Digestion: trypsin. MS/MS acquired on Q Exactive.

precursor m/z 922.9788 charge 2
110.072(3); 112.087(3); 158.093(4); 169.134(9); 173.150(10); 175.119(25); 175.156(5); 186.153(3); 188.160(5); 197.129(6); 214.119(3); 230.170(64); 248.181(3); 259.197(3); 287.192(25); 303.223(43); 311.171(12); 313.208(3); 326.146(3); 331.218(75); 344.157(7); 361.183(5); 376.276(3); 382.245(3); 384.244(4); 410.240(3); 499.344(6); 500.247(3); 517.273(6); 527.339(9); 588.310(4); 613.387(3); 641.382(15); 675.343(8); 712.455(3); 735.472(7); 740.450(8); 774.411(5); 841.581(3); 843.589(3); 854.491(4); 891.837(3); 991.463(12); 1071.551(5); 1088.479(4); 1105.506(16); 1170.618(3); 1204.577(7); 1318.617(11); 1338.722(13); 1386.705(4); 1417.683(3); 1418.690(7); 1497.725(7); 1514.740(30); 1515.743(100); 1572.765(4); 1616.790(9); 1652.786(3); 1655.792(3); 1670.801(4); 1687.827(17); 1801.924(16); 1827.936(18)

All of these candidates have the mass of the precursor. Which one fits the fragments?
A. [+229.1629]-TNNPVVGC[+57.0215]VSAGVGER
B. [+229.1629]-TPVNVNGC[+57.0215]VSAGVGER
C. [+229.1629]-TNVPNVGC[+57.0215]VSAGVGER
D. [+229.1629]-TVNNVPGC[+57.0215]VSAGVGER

Candidate B. b and y ions that find a matching peak: 12 for A, 19 for B, 14 for C and 12 for D.

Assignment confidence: confident
Explained peaks:
- 112.087: imm R-NH3
- 158.093: y1-NH3+
- 169.134: int PV-CO
- 175.119: y1+
- 197.129: int PV
- 214.119: int VN
- 230.170: tag ion
- 303.223: a1+
- 311.171: int PVN
- 331.218: b1+
- 344.157: y3-NH3+
- 361.183: y3+
- 410.240: int PVNV
- 499.344: a3+
- 500.247: y5-NH3+
- 517.273: y5+
- 527.339: b3+
- 588.310: y6+
- 613.387: a4+
- 641.382: b4+
- 675.343: y7+
- 712.455: a5+
- 740.450: b5+
- 774.411: y8+
- 854.491: b6+
- 991.463: y10+
- 1071.551: b8+
- 1088.479: y11-NH3+
- 1105.506: y11+
- 1170.618: b9+
- 1204.577: y12+
- 1318.617: y13+
- 1417.683: y14+
- 1497.725: y15-NH3+
- 1514.740: y15+